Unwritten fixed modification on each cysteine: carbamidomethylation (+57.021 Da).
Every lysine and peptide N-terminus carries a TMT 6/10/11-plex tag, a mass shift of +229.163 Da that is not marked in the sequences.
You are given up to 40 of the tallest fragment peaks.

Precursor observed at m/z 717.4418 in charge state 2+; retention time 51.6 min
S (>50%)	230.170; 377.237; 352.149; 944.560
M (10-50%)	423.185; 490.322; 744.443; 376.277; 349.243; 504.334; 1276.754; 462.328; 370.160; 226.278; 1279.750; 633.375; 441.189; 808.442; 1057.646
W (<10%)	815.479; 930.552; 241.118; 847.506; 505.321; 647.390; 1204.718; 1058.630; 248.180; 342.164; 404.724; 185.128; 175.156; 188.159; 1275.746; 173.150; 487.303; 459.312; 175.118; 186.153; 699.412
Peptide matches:
1. FLPTLEQK - 0.99
Modifications: only the fixed ones; Formula: C62[13C]8H114N12[15N]2O17; Precursor error: -0.3 ppm; Matched intensity: 54%; Bond coverage: 6 of 7; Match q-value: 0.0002; Source protein: Neugrin (NGRN, Q9NPE2); Species: Homo sapiens; Order taken from the database: T4-L5
Interpreted peaks:
mz,ion
376.277,y1
504.334,y2
633.375,y3
847.506,y5
944.560,y6
1057.646,y7
377.237,b1
490.322,b2
930.552,b6
487.303,y2-NH3
349.243,a1
462.328,a2
230.170,whole tag

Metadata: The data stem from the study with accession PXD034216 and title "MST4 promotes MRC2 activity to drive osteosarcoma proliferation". Taxon: Homo sapiens. Experimental condition: strain: SaOS-2; material: osteosarcoma cells; tmt mix: MST4 overexpression and empty vector control, three replicates each. The proteins were cleaved with trypsin. Acquired on Orbitrap Fusion with HCD.